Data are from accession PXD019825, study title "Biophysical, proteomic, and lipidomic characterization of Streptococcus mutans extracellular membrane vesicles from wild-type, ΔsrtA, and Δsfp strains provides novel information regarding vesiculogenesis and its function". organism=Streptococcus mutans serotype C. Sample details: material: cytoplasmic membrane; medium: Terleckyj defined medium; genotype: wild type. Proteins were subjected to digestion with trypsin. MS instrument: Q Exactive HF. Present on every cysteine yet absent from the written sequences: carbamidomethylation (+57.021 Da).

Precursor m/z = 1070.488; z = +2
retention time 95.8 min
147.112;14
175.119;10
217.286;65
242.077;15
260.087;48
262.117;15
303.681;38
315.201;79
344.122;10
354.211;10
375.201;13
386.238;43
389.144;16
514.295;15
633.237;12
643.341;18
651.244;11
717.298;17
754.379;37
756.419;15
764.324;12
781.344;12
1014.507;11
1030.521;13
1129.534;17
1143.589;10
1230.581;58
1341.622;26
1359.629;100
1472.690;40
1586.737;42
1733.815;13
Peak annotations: y1 at 147.11; y3 at 315.20; y4 at 386.24; y5 at 514.30; y6 at 643.34; y7 at 756.42; y9 at 1014.51; y10 at 1129.53; y11 at 1230.58; y12 at 1359.63; y13 at 1472.69; y14 at 1586.74; y15 at 1733.82; b3 at 260.09; b7 at 781.34; y12-H2O at 1341.62; b3-H2O at 242.08; b4-H2O at 389.14; b6-NH3 at 651.24; b7-NH3 at 764.32; int. FN at 262.12; int. FNI at 375.20
Match: DGSFFNIETDEELEQAPAK (99%)
Modifications: none
Elemental formula: C93H138N22O36
Explained intensity: 74%
Backbone bonds with an ion: 14 of 18
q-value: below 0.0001
From protein: Leucine--tRNA ligase (leuS, Q8DS85)
Residues: 592-610
Species: Streptococcus mutans
Measured neutral mass: 2138.961 Da